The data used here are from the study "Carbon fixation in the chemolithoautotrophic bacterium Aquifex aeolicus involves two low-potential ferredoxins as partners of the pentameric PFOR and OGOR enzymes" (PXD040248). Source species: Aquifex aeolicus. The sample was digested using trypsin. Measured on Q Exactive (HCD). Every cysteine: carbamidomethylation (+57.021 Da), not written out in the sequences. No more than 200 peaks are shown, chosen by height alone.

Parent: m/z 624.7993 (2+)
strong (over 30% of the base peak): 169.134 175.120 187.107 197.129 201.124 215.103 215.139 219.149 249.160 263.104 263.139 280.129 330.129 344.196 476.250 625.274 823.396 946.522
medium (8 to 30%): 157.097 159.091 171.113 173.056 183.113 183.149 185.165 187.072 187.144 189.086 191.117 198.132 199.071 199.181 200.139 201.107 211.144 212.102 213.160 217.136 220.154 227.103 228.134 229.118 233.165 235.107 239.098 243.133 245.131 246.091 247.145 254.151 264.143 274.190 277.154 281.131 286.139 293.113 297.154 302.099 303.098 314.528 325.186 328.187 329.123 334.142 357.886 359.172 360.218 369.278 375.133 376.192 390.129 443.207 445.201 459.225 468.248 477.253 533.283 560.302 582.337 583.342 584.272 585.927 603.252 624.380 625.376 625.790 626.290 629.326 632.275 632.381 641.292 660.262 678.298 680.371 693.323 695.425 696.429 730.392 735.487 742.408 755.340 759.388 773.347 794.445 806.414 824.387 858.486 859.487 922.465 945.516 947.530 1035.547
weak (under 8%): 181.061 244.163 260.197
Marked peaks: 246.091 b3+, 263.104 y2-NH3+, 280.129 y2+, 281.131 y2+ isotope, 375.133 b4+, 459.225 y4-NH3+, 476.250 y4+, 477.253 y4+ isotope, 629.326 y6-NH3+, 632.275 a7+, 660.262 b7+, 755.340 b8-H2O+, 773.347 b8+
Possible sequences: {"GGMEVEGIPVFN": 0.99}
Modified residues: none; Matched intensity: 18%; Bonds covered: 5 of 11; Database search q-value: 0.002; Taxon: Aquifex aeolicus; Observed mass: 1247.584 Da; Cleavage: one end was not made by the enzyme; Order not fixed by the main ion series: G1-M3, V5-G7, P9-V10, F11-N12